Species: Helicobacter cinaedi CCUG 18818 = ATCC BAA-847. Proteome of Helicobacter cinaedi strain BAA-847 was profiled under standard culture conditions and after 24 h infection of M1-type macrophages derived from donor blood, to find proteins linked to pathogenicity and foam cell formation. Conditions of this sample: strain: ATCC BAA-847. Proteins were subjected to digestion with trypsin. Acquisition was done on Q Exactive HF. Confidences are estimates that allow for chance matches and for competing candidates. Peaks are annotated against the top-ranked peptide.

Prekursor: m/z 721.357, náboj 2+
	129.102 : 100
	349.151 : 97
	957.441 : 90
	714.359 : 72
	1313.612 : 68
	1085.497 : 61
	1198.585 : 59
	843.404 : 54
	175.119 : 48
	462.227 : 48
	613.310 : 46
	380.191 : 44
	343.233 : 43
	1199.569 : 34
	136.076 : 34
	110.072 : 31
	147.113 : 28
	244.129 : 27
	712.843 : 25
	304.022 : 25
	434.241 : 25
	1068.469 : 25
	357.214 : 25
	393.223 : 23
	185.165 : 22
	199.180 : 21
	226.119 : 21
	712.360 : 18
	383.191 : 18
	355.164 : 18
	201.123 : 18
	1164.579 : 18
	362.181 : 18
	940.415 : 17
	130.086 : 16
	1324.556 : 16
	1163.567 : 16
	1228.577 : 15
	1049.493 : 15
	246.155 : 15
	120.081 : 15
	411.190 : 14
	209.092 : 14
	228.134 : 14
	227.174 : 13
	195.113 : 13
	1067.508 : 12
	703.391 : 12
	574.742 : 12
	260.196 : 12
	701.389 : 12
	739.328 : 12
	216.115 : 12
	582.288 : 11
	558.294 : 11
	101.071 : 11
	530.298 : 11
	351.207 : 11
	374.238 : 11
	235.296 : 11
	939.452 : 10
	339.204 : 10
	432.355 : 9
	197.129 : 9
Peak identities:
101.07 → imm. Q
120.08 → imm. F
136.08 → imm. Y
175.12 → y1
226.12 → b2-H2O
244.13 → b2
246.16 → y2
339.20 → b3-H2O
357.21 → b3
393.22 → y3
582.29 → b5-NH3
613.31 → y5
712.36 → parent-H2O²⁺
712.84 → parent-NH3²⁺
714.36 → y6
843.40 → y7
940.42 → y8-NH3
957.44 → y8
1049.49 → b9
1068.47 → y9-NH3
1085.50 → y9
1198.59 → y10
1313.61 → y11
Top hit: KDLQNETGYFAR
Assignment confidence: 0.99
Next best: n/a
Formula: C63H96N18O21
Calculated monoisotopic mass: 1440.6997 Da
Matched intensity: 46%
Cleavages seen: 10 of 11
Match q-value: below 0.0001
Neutral mass: 1440.699 Da